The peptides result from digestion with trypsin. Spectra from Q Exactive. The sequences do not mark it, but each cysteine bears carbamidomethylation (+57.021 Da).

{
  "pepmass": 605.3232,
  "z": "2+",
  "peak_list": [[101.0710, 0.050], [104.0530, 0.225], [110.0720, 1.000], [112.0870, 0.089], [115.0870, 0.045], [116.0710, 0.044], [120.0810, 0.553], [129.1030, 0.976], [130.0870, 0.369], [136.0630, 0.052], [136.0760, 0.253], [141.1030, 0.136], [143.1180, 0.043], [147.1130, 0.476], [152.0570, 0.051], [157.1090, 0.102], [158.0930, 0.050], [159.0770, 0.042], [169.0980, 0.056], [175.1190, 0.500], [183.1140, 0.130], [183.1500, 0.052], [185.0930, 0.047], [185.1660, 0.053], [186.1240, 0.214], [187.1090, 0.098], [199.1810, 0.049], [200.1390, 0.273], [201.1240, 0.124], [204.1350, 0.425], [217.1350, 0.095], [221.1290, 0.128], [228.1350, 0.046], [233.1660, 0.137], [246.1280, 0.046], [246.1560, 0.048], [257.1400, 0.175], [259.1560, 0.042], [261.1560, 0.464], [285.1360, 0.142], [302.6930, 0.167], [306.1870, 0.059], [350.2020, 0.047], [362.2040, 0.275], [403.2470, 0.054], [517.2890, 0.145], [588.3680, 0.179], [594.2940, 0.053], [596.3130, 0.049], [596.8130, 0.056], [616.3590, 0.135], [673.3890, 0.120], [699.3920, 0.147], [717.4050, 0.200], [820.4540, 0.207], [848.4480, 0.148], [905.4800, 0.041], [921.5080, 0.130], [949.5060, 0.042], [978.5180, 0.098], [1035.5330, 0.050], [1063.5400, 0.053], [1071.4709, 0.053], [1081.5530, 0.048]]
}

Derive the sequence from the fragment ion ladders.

Precursor: m/z 605.3232; charge: 2+; neutral mass: 1208.632 Da.

y ladder (C-terminus first), start = water + proton (19.018):
y1 147.1130: +128.0952 = K
y2 204.1350: +57.0220 = G
y3 261.1560: +57.0210 = G
y4 362.2040: +101.0480 = T
y6 594.2940: +232.0900 = possibly M + T
Step from the last y ion to MH+: 615.35 = a stretch of undetermined residues

We read the b series from the N-terminus, starting from a proton (1.007):
b? 403.2470: +402.2397 = a stretch of undetermined residues
b? 517.2890: +114.0420 = N
b? 616.3590: +99.0700 = V
b? 717.4050: +101.0460 = T
b? 848.4480: +131.0430 = M
b? 1063.5400: +215.0920 = possibly N + T, or Q + S
From the last b ion to the whole peptide (MH+, less water): 128.09 = K

These steps get as far as [402.2397 Da]NVTMTGGK, leaving the gaps open.

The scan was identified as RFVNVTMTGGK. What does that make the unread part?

402.2397 Da is RFV, whose residues add up to 402.238.
Total: 1208.634 Da calculated, 1208.632 Da from the precursor.

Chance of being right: 99%
Annotated peaks: [(104.0530, "imm. M"), (112.0870, "imm. R-NH3"), (120.0810, "imm. F"), (129.1030, "y1-H2O"), (130.0870, "y1-NH3"), (147.1130, "y1"), (186.1240, "y2-H2O"), (187.1090, "y2-NH3"), (204.1350, "y2"), (261.1560, "y3"), (350.2020, "b6-H2O 2+"), (362.2040, "y4"), (403.2470, "b3"), (517.2890, "b4"), (588.3680, "a5"), (594.2940, "y6"), (596.8130, "prec-NH3 2+"), (616.3590, "b5"), (699.3920, "b6-H2O"), (717.4050, "b6"), (820.4540, "a7"), (848.4480, "b7"), (1035.5330, "y10-H2O"), (1063.5400, "b10")]